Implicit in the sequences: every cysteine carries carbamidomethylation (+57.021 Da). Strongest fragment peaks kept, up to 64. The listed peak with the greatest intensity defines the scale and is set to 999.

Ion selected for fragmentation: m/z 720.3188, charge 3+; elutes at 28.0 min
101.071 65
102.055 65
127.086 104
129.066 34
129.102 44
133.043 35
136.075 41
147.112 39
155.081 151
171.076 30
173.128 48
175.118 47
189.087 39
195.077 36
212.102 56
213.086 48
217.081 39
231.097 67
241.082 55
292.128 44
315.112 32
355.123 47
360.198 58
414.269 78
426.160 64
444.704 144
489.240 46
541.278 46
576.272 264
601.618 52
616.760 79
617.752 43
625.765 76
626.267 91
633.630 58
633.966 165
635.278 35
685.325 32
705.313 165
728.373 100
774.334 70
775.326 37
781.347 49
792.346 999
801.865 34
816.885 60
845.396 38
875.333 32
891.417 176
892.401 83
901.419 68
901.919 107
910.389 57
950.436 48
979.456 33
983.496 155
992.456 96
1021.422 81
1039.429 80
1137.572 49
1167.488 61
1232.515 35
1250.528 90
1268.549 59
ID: EENALHSEEQTVSESENAR
Posterior probability: 0.99
Calculated monoisotopic mass: 2157.9410 Da | Mass error: -3.0 ppm | Share of listed intensity explained: 56% | Bonds covered: 11 of 18 | From protein: Lethal(2) giant larvae protein homolog 1-like isoform X1 (LOC116296285, A0A6P8I5D4) | Measured neutral mass: 2157.935 Da | Order taken from the database: E1-S7, N17-A18
Marked peaks:
y7	792.346
y5	576.272
y8	891.417
y6	705.313
y9	992.456
b11-H2O++ M+1	626.267
b11-H2O	1250.528
b9-H2O	1021.422
b9	1039.429
b11-H2O++	625.765
y7-H2O	774.334
a2	231.097
a1	102.055
Imm-Q	101.071
b4-H2O	426.160
b10	1167.488
y3	360.198
b8	910.389
b2-H2O	241.082
b7	781.347
b3-H2O	355.123
y1	175.118
y4	489.240
internal SE	217.081
internal SE-CO	189.087
y7-NH3	775.326

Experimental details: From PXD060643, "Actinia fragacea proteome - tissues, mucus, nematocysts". In terms of species, the sample is from Actinia fragacea. Experimental condition: extract: SDT buffer protein extract, trypsin digest. Enzymatic digestion was performed using trypsin. Run on Q Exactive HF.